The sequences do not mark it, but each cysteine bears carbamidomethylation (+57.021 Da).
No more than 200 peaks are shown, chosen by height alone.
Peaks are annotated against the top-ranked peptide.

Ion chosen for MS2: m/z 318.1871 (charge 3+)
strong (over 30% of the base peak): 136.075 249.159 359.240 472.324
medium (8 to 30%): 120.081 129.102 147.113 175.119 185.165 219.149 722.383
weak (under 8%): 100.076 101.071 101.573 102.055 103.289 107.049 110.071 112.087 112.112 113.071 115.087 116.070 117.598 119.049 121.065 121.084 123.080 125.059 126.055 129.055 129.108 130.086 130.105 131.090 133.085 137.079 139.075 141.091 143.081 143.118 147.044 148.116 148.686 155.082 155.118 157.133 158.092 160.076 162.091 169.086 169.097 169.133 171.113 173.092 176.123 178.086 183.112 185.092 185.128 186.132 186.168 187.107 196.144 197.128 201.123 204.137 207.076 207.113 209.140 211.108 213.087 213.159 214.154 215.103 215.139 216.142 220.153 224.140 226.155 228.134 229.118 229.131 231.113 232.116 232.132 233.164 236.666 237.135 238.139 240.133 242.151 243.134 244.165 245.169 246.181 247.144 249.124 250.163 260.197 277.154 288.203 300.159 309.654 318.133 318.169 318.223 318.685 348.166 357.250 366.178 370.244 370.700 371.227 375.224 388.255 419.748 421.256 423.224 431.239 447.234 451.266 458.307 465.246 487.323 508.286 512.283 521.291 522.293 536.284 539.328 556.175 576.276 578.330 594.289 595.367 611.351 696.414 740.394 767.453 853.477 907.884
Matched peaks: y1 (147.113); y1-H2O (129.102); a2 (185.165); y6-H2O (722.383); y5 (611.351); y1-NH3 (130.086); y4 (512.283); imm(H) (110.071); y6 (740.394); y7 (853.477); y3 (375.224); y1 13C (148.116); imm(E) (102.055); y6^2 (370.700); b2 (213.159); y1-NH3 13C (131.090); a2 13C (186.168); y1-H2O 13C (130.105); b5 (578.330)
Peptide candidates:
1. VLEVHVEK (prob. 90%)
Mods: none | Precursor error: +0.6 ppm | Matched intensity: 15% | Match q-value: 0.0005 | Neutral mass: 951.539 Da | Order taken from the database: V6-E7

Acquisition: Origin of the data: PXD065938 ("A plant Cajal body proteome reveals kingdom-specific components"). The sample was prepared from Nicotiana benthamiana. Conditions of this sample: material: leaf nuclear fractions and isolated Cajal bodies; extract: fluorescence-activated sorted nuclei and particles, crosslink reversed; method: label-free, Orbitrap Exploris 480, top20 HCD; pooled peak list. Protease used: trypsin. Note that fragments of known charge are reported as if singly charged.